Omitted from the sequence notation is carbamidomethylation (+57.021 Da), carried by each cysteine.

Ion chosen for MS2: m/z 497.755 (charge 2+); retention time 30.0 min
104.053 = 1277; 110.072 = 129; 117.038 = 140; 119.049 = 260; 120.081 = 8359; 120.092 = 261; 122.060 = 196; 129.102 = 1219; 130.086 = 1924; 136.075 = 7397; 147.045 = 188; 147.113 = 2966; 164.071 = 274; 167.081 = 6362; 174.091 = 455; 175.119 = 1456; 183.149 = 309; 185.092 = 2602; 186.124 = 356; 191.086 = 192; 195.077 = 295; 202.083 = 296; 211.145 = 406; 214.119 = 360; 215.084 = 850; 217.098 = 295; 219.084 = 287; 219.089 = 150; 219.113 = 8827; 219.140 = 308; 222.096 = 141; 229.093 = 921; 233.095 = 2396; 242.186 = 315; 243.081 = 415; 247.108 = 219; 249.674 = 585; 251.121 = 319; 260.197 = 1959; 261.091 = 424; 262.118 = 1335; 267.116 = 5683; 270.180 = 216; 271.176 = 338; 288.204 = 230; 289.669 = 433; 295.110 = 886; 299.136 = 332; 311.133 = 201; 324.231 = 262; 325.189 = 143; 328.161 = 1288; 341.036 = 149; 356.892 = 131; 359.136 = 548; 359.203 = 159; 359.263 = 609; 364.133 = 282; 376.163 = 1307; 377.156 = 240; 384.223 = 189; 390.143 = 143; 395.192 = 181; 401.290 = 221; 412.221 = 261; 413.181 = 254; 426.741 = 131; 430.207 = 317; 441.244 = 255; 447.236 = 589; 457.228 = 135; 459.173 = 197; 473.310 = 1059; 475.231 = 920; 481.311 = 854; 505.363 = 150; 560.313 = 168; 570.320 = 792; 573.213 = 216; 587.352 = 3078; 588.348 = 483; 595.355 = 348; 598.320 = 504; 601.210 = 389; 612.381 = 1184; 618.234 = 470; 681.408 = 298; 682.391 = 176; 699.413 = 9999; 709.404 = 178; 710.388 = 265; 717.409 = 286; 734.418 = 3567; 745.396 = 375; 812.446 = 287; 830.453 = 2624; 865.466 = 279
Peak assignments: imm F (120.081); y6 (734.418); y5 (587.352); y1 (147.113); a2 (233.095); y2 (260.197); y1-NH3 (130.086); int FNN (376.163); int NNV (328.161); imm M (104.053); y1-H2O (129.102); y4 (473.310); int FNNV (475.231); y5-NH3 (570.320); y3 (359.263); b5-H2O (618.234); b2 (261.091); b2-H2O (243.081); y2-H2O (242.186); y7 (865.466); int NNVL (441.244); y6-NH3²⁺ (359.203); b3-H2O (390.143)
Proposed peptides:
1. EMFNNVLK (confidence 99%)
Modifications: none
Chemical formula: C44H71N11O13S
Monoisotopic mass: 993.4954 Da
Bonds covered: 7 of 7
Precursor neutral mass: 993.495 Da
Another precursor seems to contribute: YMSNPLLR (2+), giving y1 (175.119); y2 (288.204); b2 (295.110); y3 (401.290); y5 (612.381); y6 (699.413); y7 (830.453)

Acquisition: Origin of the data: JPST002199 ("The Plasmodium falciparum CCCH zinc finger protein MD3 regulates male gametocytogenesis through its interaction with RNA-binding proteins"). Digest: trypsin. Fragment ions were generated by HCD.